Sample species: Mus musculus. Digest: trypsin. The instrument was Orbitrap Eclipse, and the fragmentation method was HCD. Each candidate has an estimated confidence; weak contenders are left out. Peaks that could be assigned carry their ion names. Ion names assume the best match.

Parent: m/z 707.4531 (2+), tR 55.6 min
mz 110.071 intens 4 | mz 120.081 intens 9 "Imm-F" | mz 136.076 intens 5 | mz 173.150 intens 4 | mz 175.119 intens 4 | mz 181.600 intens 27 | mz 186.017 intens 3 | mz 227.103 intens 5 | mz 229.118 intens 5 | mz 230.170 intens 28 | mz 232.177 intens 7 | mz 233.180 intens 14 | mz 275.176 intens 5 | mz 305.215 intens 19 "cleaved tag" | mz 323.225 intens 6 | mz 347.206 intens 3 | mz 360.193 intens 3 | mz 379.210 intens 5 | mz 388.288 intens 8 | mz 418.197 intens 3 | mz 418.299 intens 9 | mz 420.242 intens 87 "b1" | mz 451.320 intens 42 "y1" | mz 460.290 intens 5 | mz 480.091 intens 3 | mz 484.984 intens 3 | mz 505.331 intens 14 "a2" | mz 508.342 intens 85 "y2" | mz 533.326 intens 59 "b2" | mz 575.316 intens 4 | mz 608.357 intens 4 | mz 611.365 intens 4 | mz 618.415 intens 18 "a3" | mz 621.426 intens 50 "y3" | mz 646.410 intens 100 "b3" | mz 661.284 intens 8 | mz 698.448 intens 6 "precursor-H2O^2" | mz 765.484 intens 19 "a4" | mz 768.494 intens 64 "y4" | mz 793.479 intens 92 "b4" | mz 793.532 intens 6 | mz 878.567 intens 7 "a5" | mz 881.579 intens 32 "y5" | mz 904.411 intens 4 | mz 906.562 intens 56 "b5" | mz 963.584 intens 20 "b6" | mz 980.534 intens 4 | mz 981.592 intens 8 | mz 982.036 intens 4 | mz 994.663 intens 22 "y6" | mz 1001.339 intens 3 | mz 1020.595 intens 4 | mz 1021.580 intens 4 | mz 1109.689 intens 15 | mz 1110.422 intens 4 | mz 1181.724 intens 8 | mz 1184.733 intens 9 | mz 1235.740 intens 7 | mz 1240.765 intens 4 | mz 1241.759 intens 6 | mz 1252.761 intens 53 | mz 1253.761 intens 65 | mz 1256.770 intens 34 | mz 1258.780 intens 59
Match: [+304.2071]-DLLFLGK[+304.2071] - 99%
PTMs: a TMTpro tag on the N-terminus and a TMTpro tag on K7 | Molecular formula: C55[13C]14H114N10[15N]4O16 | Calculated mass: 1412.8888 Da | Precursor mass error: +2.0 ppm | Intensity explained: 63% | Bonds covered: 6 of 6 | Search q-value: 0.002 | Precursor neutral mass: 1412.892 Da | Cleavage: one end was not made by the enzyme | Stretches of unproven order: none